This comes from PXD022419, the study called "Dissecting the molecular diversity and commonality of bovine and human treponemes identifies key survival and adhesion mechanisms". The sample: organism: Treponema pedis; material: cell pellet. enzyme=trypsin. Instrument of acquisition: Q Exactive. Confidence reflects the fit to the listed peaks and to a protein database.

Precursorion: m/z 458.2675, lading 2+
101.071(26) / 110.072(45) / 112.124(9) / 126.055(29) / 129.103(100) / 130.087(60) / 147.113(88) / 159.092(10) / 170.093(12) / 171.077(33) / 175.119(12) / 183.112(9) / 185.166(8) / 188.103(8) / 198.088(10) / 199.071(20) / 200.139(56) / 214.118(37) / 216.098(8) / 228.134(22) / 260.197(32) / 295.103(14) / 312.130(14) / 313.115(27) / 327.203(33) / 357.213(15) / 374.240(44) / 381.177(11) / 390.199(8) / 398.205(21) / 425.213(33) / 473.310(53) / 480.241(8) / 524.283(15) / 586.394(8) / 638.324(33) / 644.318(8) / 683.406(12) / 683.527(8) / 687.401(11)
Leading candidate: QSNIVNIK
P(correct): 0.99
Molecular formula: C39H70N12O13; Bonds covered: 6 of 7; Precursor neutral mass: 914.520 Da; Order not shown by the fragments: Q1-S2
Interpreted peaks: 147.113 y1, 260.197 y2, 374.240 y3, 473.310 y4, 586.394 y5, 216.098 b2, 129.103 y1-H2O, 130.087 y1-NH3, 357.213 y3-NH3, 683.406 y6-NH3, 198.088 b2-H2O, 199.071 b2-NH3, 312.130 b3-H2O, 313.115 b3-NH3, 425.213 b4-H2O, 524.283 b5-H2O, 638.324 b6-H2O, 101.071 a1, 188.103 a2, 200.139 internal NI-CO, 214.118 internal VN, 228.134 internal NI, 327.203 internal NIV